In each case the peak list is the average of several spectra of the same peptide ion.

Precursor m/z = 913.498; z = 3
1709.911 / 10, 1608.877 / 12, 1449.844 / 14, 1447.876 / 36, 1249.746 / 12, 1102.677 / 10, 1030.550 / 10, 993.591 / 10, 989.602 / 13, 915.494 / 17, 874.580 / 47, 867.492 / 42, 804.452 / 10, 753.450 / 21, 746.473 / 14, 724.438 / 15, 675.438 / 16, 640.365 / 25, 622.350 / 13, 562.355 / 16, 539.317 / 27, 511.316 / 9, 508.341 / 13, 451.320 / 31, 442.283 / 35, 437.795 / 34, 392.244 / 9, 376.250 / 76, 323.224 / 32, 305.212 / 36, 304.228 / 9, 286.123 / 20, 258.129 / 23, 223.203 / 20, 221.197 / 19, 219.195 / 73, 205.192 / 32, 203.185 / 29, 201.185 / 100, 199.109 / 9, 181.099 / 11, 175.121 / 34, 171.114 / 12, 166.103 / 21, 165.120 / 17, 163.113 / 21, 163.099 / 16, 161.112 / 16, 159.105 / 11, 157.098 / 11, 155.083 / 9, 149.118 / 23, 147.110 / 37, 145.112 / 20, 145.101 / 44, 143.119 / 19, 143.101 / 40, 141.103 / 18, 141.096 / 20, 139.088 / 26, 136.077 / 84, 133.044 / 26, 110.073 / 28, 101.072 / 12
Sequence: [iTRAQ8plex]-AYTLNYTC[Carbamidomethyl]PTFIDK[iTRAQ8plex]PGIR (0.99)
PTMs: an iTRAQ 8-plex tag on the N-terminus, carbamidomethylation on C8 and an iTRAQ 8-plex tag on K14 | Chemical formula: C111[13C]14H196N30[15N]2O34S | Monoisotopic mass: 2737.4723 Da | Explained intensity: 39% | Backbone bonds with an ion: 14 of 17 | Taxon: Escherichia coli | Order not shown by the fragments: P9-T10, P15-I17
Peak identities:
1709.911 / 10 n/a, 1608.877 / 12 n/a, 1449.844 / 14 n/a, 1447.876 / 36 y10, 1249.746 / 12 y8, 1102.677 / 10 y7, 1030.550 / 10 b6, 993.591 / 10 n/a, 989.602 / 13 y6, 915.494 / 17 n/a, 874.580 / 47 y5, 867.492 / 42 b5, 804.452 / 10 y11(2+), 753.450 / 21 b4, 746.473 / 14 n/a, 724.438 / 15 y10(2+), 675.438 / 16 n/a, 640.365 / 25 b3, 622.350 / 13 b3-18, 562.355 / 16 n/a, 539.317 / 27 b2, 511.316 / 9 a2, 508.341 / 13 n/a, 451.320 / 31 n/a, 442.283 / 35 y4, 437.795 / 34 y5(2+), 392.244 / 9 n/a, 376.250 / 76 b1, 323.224 / 32 n/a, 305.212 / 36 whole tag, 304.228 / 9 n/a, 286.123 / 20 n/a, 258.129 / 23 n/a, 223.203 / 20 n/a, 221.197 / 19 n/a, 219.195 / 73 n/a, 205.192 / 32 n/a, 203.185 / 29 n/a, 201.185 / 100 n/a, 199.109 / 9 n/a, 181.099 / 11 n/a, 175.121 / 34 y1, 171.114 / 12 n/a, 166.103 / 21 n/a, 165.120 / 17 n/a, 163.113 / 21 n/a, 163.099 / 16 n/a, 161.112 / 16 n/a, 159.105 / 11 n/a, 157.098 / 11 n/a, 155.083 / 9 n/a, 149.118 / 23 n/a, 147.110 / 37 n/a, 145.112 / 20 n/a, 145.101 / 44 n/a, 143.119 / 19 n/a, 143.101 / 40 n/a, 141.103 / 18 n/a, 141.096 / 20 n/a, 139.088 / 26 n/a, 136.077 / 84 imm(Y), 133.044 / 26 imm(C(cam)), 110.073 / 28 n/a, 101.072 / 12 n/a

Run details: Species: Escherichia coli. These are HCD spectra.